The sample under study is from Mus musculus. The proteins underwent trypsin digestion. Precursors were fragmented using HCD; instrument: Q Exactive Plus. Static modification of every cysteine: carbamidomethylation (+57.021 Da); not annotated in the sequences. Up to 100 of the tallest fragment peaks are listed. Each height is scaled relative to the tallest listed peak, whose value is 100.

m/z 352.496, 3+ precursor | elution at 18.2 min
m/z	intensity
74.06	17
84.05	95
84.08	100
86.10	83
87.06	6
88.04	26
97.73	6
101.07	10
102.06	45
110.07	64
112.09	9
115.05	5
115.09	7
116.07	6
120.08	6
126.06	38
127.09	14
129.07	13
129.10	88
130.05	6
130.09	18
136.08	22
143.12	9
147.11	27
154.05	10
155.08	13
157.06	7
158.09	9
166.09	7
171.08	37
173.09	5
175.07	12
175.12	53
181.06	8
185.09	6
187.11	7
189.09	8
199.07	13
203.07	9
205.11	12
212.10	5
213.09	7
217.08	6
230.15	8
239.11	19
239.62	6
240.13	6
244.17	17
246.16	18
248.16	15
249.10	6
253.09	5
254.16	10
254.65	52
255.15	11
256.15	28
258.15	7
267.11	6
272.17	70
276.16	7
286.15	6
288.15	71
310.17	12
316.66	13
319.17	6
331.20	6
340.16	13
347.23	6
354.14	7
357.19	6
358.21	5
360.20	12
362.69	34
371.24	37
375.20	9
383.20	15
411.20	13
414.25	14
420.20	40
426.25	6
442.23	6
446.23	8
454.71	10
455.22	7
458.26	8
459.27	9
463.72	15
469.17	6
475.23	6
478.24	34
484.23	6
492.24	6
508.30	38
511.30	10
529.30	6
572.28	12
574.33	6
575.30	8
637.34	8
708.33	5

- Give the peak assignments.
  [(175.12, "y1+"), (272.17, "y2+"), (371.24, "y3+"), (508.30, "y4+"), (254.65, "y4++"), (637.34, "y5+"), (319.17, "y5++"), (362.69, "y6++"), (420.20, "y7++"), (463.72, "y8++"), (217.08, "b2+"), (158.09, "y1-NH3+"), (254.16, "y2-H2O+"), (310.17, "y5-H2O++"), (411.20, "y7-H2O++"), (454.71, "y8-H2O++"), (199.07, "b2-H2O+"), (102.06, "a1+"), (189.09, "a2+"), (354.14, "SEH internal"), (469.17, "DSEH internal"), (84.05, "imm. E-H2O"), (88.04, "imm. D"), (110.07, "imm. H"), (112.09, "imm. R-NH3")]

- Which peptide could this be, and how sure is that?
  ESDSEHVPR
Certainty: almost certain
Next best: none